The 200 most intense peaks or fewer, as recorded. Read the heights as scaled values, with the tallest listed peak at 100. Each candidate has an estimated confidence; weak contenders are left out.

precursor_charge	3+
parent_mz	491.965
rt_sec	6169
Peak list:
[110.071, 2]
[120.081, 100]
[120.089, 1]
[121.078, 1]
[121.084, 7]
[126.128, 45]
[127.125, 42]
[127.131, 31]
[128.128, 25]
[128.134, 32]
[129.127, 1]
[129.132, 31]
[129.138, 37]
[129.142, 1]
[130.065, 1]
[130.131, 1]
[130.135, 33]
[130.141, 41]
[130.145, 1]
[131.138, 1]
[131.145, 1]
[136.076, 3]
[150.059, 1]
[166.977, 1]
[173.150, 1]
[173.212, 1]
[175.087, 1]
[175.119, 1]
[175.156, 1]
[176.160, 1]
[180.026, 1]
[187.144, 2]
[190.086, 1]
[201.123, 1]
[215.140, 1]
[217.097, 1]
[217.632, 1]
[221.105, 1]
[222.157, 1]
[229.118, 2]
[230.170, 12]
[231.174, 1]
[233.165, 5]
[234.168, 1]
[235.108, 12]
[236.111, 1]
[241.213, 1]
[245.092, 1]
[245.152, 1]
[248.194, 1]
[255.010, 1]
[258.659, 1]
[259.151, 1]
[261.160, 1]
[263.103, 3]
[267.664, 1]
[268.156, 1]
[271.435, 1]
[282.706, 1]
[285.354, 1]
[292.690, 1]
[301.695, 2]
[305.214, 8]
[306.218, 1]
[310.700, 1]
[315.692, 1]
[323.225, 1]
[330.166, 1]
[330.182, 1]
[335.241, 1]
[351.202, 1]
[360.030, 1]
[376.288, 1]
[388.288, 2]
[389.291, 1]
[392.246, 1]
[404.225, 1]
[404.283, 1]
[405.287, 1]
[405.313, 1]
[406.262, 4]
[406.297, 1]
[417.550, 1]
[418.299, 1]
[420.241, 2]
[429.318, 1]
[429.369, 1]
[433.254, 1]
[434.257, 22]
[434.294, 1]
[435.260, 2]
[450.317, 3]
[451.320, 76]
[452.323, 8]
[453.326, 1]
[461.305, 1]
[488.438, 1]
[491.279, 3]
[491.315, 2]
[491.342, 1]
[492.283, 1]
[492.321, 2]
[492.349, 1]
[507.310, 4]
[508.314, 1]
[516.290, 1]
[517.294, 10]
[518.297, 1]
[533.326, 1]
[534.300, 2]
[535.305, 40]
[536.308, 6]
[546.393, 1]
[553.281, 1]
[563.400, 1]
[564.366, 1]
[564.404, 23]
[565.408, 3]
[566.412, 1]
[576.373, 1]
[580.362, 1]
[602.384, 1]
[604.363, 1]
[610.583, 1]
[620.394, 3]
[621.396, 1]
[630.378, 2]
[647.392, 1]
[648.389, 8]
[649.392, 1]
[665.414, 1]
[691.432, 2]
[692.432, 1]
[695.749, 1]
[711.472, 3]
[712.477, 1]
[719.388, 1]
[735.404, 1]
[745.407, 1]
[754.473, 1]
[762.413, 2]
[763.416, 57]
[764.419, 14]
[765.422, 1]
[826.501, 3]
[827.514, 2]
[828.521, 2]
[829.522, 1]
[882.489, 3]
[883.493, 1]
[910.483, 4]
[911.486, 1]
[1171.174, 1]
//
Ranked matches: {"(+304.21)-ETIDFLK(+304.21)": "very strong"}
PTMs: a TMTpro tag on the N-terminus and a TMTpro tag on K7; Molecular formula: C56[13C]14H114N10[15N]4O19; Monoisotopic mass: 1472.8736 Da; Matched intensity: 90%; Bond coverage: 6 of 6; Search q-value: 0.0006; Protein match: Neuron navigator 1 (NAV1, Q8NEY1); Location: 1144-1150; Observed mass: 1472.873 Da; Residues whose order the peaks leave open: none
What each peak is:
120.081 → Imm-F
121.084 → Imm-F isotope
126.128 → tag reporter
127.125 → tag reporter
127.131 → tag reporter
128.128 → tag reporter
128.134 → tag reporter
129.127 → tag reporter
129.132 → tag reporter
129.138 → tag reporter
129.142 → tag reporter
130.131 → tag reporter
130.135 → tag reporter
130.141 → tag reporter
130.145 → tag reporter
131.138 → tag reporter
131.145 → tag reporter
187.144 → TI-CO internal
201.123 → ID-CO internal
215.140 → TI internal
229.118 → ID internal
233.165 → FL-CO internal
234.168 → FL-CO internal isotope
235.108 → DF-CO internal
236.111 → DF-CO internal isotope
261.160 → FL internal
263.103 → DF internal
282.706 → y2^2
305.214 → cleaved tag
306.218 → cleaved tag isotope
330.166 → TID internal
406.262 → a1
434.257 → b1
434.294 → y1-NH3
435.260 → b1 isotope
451.320 → y1
452.323 → y1 isotope
453.326 → y1 2nd isotope
507.310 → a2
508.314 → a2 isotope
517.294 → b2-H2O
518.297 → b2-H2O isotope
535.305 → b2
536.308 → b2 isotope
546.393 → y2-H2O
564.404 → y2
565.408 → y2 isotope
566.412 → y2 2nd isotope
620.394 → a3
621.396 → a3 isotope
630.378 → b3-H2O
648.389 → b3
649.392 → b3 isotope
711.472 → y3
712.477 → y3 isotope
745.407 → b4-H2O
763.416 → b4
764.419 → b4 isotope
765.422 → b4 2nd isotope
826.501 → y4
882.489 → a5
883.493 → a5 isotope
910.483 → b5
911.486 → b5 isotope

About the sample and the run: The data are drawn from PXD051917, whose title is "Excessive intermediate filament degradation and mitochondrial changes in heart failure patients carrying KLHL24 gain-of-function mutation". Material from Homo sapiens was analysed. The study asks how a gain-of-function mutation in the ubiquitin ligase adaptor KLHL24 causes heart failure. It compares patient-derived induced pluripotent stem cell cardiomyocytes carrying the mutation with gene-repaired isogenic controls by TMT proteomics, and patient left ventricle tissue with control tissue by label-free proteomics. Protease: trypsin. How were the spectra acquired? On Orbitrap Exploris 480, using HCD.